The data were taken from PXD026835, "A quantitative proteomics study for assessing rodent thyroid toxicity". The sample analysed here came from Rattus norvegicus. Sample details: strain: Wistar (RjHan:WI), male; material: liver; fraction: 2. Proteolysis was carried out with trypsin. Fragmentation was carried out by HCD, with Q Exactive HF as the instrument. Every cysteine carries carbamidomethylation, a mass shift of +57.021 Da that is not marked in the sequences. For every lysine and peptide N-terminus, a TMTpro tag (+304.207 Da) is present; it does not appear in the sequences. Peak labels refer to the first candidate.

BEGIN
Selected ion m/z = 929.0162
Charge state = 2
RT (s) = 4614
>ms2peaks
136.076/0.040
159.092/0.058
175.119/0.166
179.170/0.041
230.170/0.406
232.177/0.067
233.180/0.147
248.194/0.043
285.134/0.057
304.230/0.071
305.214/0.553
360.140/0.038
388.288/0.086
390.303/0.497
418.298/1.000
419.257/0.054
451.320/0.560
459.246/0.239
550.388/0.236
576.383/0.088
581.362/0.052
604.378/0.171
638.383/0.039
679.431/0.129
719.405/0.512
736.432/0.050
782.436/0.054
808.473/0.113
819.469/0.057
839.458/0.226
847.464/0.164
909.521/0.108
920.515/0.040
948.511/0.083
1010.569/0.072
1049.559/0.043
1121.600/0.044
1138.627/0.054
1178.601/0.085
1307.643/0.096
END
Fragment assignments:
* 159.09 = immonium W
* 305.21 = whole tag
* 360.14 = int. TEE
* 390.30 = a1+
* 418.30 = b1+
* 451.32 = y1+
* 550.39 = y2+
* 576.38 = a2+
* 604.38 = b2+
* 679.43 = y3+
* 719.41 = b3+
* 808.47 = y4+
* 819.47 = a4+
* 847.46 = b4+
* 909.52 = y5+
* 920.52 = a5+
* 948.51 = b5+
* 1010.57 = y6+
* 1049.56 = b6+
* 1121.60 = y7-NH3+
* 1138.63 = y7+
* 1178.60 = b7+
* 1307.64 = b8+
Candidates, best first:
#1 LWDQTTEEVK: medium
Measured neutral mass: 1856.018 Da